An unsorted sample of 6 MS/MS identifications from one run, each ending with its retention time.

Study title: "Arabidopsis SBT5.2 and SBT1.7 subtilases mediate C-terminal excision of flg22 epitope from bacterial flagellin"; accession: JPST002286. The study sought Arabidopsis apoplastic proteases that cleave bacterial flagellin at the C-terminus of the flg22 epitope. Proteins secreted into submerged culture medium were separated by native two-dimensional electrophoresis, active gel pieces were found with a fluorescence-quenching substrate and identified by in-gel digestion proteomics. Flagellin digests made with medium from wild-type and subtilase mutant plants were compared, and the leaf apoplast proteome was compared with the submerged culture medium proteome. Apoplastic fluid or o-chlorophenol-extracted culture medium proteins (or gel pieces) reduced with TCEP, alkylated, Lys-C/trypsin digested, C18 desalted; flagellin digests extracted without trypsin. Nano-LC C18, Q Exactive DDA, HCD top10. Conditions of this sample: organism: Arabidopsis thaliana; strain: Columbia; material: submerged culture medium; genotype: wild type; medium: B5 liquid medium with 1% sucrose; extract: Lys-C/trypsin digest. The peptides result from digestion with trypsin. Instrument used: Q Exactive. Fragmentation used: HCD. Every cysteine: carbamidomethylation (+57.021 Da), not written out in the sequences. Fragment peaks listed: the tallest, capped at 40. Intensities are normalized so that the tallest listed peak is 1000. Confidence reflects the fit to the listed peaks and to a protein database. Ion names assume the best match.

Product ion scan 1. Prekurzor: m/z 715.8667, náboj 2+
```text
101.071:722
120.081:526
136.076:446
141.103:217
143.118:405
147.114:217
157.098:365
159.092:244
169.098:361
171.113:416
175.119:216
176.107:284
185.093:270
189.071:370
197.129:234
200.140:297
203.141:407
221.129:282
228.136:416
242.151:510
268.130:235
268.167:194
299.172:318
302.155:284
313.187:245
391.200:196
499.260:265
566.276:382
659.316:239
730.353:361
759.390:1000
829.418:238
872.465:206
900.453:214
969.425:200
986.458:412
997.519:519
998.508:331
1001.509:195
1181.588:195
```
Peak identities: y1 = 147.114, y7 = 759.390, y8 = 872.465, y9 = 1001.509, b2 = 189.071, b3 = 302.155, Imm-Q = 101.071
Potential peptides:
1. MGLQELPDGTEIK	0.99
Recorded at 45.0 min

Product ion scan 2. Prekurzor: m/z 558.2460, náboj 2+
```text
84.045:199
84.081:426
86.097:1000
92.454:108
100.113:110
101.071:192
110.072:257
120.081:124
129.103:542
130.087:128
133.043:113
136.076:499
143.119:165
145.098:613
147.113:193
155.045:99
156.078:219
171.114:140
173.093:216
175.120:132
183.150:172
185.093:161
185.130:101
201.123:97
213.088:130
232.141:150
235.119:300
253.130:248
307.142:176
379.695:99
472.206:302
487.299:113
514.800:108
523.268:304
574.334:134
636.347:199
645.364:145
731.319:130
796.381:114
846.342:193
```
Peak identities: y1 = 147.113, y2 = 307.142, y5 = 731.319, y6 = 846.342, y7++ = 472.206, b2 = 173.093, y1-H2O = 129.103, y1-NH3 = 130.087, a2 = 145.098, Imm-K-NH3 = 84.081, Imm-F = 120.081, Imm-C(cam) = 133.043, Imm-Y = 136.076
Potential peptides:
1. TAPDNFYCK	0.99
Recorded at 24.4 min

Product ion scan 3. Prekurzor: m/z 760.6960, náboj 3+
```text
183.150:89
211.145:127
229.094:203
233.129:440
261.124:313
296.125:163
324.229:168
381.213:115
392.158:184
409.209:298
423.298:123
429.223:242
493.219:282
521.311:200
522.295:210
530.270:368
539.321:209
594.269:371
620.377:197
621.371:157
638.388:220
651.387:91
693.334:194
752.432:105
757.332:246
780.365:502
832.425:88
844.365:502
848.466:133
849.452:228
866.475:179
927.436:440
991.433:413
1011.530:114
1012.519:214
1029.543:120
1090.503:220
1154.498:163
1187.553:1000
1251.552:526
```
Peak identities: y4 = 493.219, y5 = 594.269, y6 = 757.332, y7 = 844.365, y8 = 991.433, y9 = 1154.498, y10 = 1251.552, b5 = 539.321, b6 = 638.388, b7 = 752.432, b8 = 866.475, b9 = 1029.543, y4-CH4SO = 429.223, y5-CH4SO = 530.270, y6-CH4SO = 693.334, y7-CH4SO = 780.365, y8-CH4SO = 927.436, y9-CH4SO = 1090.503, y10-CH4SO = 1187.553, b3-NH3 = 296.125, b4-NH3 = 409.209, b5-H2O = 521.311, b5-NH3 = 522.295, b6-H2O = 620.377, b8-H2O = 848.466, b8-NH3 = 849.452, b9-H2O = 1011.530, b9-NH3 = 1012.519, int(PL-CO) = 183.150, int(PL) = 211.145, int(NN) = 229.094, int(YP-CO) = 233.129, int(YP) = 261.124, int(PLL) = 324.229, int(NNY) = 392.158, int(PLLV) = 423.298, int(PLLVNN) = 651.387
Potential peptides:
1. QSPLLVNNYPYFSYTGNM[Oxidation]R	0.99
Recorded at 62.0 min

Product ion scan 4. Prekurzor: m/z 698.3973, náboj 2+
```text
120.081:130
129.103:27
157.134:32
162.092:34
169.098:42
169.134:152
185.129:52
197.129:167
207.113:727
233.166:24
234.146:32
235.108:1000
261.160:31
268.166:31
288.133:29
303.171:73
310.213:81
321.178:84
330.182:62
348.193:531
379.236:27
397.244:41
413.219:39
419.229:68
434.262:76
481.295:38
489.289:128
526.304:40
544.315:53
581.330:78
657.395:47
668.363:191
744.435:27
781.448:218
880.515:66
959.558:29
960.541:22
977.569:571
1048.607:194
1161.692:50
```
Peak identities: y2 = 234.146, y3 = 321.178, y4 = 434.262, y5 = 581.330, y6 = 668.363, y7 = 781.448, y8 = 880.515, y9 = 977.569, y9++ = 489.289, y10 = 1048.607, y11 = 1161.692, b2 = 235.108, b3 = 348.193, b4 = 419.229, y1-H2O = 129.103, y3-H2O = 303.171, y9-H2O = 959.558, y9-NH3 = 960.541, b3-H2O = 330.182, a2 = 207.113, int(IA-CO) = 157.134, int(AP) = 169.098, int(PV-CO) = 169.134, int(IA) = 185.129, int(PV) = 197.129, int(FI-CO) = 233.166, int(FI) = 261.160, int(APV) = 268.166, int(PVI) = 310.213, int(PVIS) = 397.244, int(PVISF) = 544.315, int(PVISFL) = 657.395, Imm-F = 120.081
Potential peptides:
1. SFIAPVISFLSSK	0.99
Recorded at 76.0 min

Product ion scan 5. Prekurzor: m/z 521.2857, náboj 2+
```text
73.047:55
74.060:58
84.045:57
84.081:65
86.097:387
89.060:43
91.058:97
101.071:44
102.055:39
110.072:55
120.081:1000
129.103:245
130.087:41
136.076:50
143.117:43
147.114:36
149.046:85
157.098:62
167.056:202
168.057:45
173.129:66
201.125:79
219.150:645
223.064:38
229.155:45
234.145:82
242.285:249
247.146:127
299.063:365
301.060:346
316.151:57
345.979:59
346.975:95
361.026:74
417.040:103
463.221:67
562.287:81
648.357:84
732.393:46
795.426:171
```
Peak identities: y1 = 147.114, y2 = 234.145, y6 = 648.357, y7 = 795.426, b2 = 247.146, y1-H2O = 129.103, y1-NH3 = 130.087, a2 = 219.150, int(SL-CO) = 173.129, int(SL) = 201.125, int(SLD) = 316.151, int(FSLD) = 463.221, Imm-K-NH3 = 84.081, Imm-L/I = 86.097, Imm-F = 120.081
Potential peptides:
1. FVFSLDVSK	0.98
Recorded at 55.9 min

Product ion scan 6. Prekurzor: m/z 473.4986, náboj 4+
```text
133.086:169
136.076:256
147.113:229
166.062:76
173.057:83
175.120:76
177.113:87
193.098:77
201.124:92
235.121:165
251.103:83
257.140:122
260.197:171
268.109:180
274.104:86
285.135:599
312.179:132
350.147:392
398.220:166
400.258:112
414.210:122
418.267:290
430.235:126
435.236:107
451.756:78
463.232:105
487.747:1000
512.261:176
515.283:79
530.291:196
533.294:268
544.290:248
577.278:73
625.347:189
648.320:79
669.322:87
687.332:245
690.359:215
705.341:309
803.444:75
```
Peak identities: y1 = 147.113, y2 = 260.197, y4 = 418.267, y5 = 533.294, y6 = 648.320, y7 = 705.341, y13++ = 690.359, b2 = 285.135, b3 = 398.220, b4 = 512.261, b5 = 625.347, b7++ = 430.235, b8++ = 487.747, b9++ = 544.290, y4-H2O = 400.258, y4-NH3++ = 201.124, y5-H2O = 515.283, y7-H2O = 687.332, a2 = 257.140, int(GD) = 173.057, int(PH) = 235.121, int(DGT) = 274.104, int(PHD) = 350.147, int(IPHD) = 463.232
Potential peptides:
1. FHLNIPHDIVGDDGTLK	0.99
Recorded at 52.6 min